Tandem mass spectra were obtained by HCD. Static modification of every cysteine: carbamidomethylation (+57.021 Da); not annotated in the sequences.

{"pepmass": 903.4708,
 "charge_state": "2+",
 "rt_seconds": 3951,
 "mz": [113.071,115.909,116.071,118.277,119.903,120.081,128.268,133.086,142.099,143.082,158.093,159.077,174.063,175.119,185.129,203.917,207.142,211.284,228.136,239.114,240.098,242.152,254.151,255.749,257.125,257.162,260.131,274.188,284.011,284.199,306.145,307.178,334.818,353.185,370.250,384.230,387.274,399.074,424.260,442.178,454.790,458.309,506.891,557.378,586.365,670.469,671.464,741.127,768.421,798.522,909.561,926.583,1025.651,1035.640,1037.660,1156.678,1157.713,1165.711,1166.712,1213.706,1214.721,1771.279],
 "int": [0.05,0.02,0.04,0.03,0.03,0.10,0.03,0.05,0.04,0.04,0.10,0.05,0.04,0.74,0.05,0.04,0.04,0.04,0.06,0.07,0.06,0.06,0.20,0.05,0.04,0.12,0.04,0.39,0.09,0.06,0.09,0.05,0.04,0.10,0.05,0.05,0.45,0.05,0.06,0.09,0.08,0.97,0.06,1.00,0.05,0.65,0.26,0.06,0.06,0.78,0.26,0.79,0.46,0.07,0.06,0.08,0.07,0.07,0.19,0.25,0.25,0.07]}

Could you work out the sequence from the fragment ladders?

A neutral mass of 1804.927 Da follows from the precursor at m/z 903.4708 with charge 2+.

y ions: C-terminus first, starting mass water plus a proton (19.018):
y1 175.119: +156.101 = R
y2 274.188: +99.069 = V
y3 387.274: +113.086 = L/I
y4 458.309: +71.035 = A
y5 557.378: +99.069 = V
y6 670.469: +113.091 = L/I
y7 798.522: +128.053 = Q
y8 926.583: +128.061 = Q
y9 1025.651: +99.068 = V
y10 1156.678: +131.027 = M
y11 1213.706: +57.028 = G
Mass difference, last y ion to MH+: 592.23 = residues not identified by this step

These steps get as far as {592.23}GMVQQLVALVR, leaving the gaps open. L stands for leucine or isoleucine, which have the same mass.

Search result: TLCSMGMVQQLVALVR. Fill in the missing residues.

- TLC(cam)SM: calculated 592.235, observed 592.23
The whole peptide comes to 1804.936 Da, against 1804.927 measured.

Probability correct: 0.90
Matched peaks:
- y1-NH3, 158.093
- y1, 175.119
- int AL, 185.129
- int VQ, 228.136
- int QL, 242.152
- int QQ, 257.125
- y2-NH3, 257.162
- y2, 274.188
- int LVA, 284.199
- y3-NH3, 370.250
- y3, 387.274
- y4, 458.309
- y5, 557.378
- y6, 670.469
- y7, 798.522
- y8-NH3, 909.561
- y8, 926.583
- y9, 1025.651
- y10, 1156.678
- y11, 1213.706